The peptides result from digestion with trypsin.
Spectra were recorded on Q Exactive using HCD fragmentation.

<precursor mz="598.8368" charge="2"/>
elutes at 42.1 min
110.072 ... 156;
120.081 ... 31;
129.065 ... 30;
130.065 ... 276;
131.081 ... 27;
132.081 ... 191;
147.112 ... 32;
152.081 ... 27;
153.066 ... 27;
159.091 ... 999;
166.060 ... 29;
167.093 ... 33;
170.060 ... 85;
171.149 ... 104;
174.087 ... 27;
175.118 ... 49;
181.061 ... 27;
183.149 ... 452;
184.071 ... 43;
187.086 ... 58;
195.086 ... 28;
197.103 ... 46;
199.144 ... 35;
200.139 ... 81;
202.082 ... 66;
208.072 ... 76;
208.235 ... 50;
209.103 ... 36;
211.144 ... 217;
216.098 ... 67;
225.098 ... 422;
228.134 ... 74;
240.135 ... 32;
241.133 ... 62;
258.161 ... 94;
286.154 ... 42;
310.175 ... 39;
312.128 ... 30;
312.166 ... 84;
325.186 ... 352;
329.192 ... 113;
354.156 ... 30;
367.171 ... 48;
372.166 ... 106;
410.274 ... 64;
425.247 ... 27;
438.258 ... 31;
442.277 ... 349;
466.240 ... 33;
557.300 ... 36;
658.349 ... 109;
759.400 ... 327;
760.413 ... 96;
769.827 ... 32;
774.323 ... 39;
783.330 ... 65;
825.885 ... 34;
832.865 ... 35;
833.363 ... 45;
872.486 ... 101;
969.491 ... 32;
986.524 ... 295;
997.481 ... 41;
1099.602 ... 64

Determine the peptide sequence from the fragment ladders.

Precursor: m/z 598.8368; charge: 2+; neutral mass: 1195.659 Da.

For the y series, read from the C-terminus and start from water plus a proton (19.018):
y1 175.118: +156.100 = R
y3 329.192: +154.074 = a gap (could be G + P, in either order)
y4 442.277: +113.085 = L/I
y5 557.300: +115.023 = D
y6 658.349: +101.049 = T
y7 759.400: +101.051 = T
y8 872.486: +113.086 = L/I
y9 986.524: +114.038 = N
y10 1099.602: +113.078 = L/I
Spacing between the final y ion and MH+: 97.06 = P

The b ions, taken from the N-terminus, build up from a proton (1.007):
b2 211.144: +210.137 = a gap (could be L/I + P, in either order)
b3 325.186: +114.042 = N

Reading, N- to C-terminus: PLNLTTDL{154.074}R (unresolved stretches are given as masses). L is written for L/I.

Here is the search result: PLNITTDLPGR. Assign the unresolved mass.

154.074 Da is PG, whose residues add up to 154.074.
Calculated mass 1195.656 Da; observed 1195.659 Da.

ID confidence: near certain
Peak annotations: [(175.118, "y1"), (329.192, "y3"), (442.277, "y4"), (557.300, "y5"), (658.349, "y6"), (759.400, "y7"), (872.486, "y8"), (986.524, "y9"), (1099.602, "y10"), (211.144, "b2"), (325.186, "b3"), (312.166, "y3-NH3"), (425.247, "y4-NH3"), (969.491, "y9-NH3"), (183.149, "a2")]